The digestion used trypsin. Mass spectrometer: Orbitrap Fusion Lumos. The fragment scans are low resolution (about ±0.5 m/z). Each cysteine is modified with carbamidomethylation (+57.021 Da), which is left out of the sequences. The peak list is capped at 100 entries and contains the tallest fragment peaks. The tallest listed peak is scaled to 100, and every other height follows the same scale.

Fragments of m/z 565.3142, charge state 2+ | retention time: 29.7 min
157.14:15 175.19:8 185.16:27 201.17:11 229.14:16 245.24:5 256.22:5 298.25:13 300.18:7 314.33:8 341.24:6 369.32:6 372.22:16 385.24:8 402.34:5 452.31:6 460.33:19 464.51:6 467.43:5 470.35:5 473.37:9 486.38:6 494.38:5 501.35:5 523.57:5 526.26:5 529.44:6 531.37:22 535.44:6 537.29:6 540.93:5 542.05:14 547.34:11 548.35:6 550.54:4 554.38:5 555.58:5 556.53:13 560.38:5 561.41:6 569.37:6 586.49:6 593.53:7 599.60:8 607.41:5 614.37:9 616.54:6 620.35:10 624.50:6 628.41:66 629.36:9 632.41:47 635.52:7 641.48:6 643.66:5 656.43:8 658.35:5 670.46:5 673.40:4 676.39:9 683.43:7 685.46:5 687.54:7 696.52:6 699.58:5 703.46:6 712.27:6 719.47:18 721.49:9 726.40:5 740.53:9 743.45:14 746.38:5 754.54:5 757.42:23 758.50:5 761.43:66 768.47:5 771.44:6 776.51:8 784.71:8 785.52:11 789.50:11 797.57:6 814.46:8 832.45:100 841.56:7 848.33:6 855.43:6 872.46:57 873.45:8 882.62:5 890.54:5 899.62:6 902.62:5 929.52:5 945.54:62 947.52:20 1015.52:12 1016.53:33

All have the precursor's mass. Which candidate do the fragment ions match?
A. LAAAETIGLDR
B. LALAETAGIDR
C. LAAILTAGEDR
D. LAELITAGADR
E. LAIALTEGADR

B fits best. b and y ions with a match: 9 for A, 14 for B, 9 for C, 10 for D and 11 for E.

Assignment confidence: 99%
Interpreted peaks:
157.14,a2 or y1-H2O
175.19,y1
185.16,b2
298.25,b3
341.24,a4
369.32,b4
385.24,y3-H2O
460.33,y4
470.35,a5
473.37,y9 2+
531.37,y5
556.53,parent-H2O 2+
614.37,y6-H2O
632.41,y6
670.46,b7
743.45,y7-H2O
761.43,y7
814.46,y8-H2O
832.45,y8
945.54,y9
1016.53,y10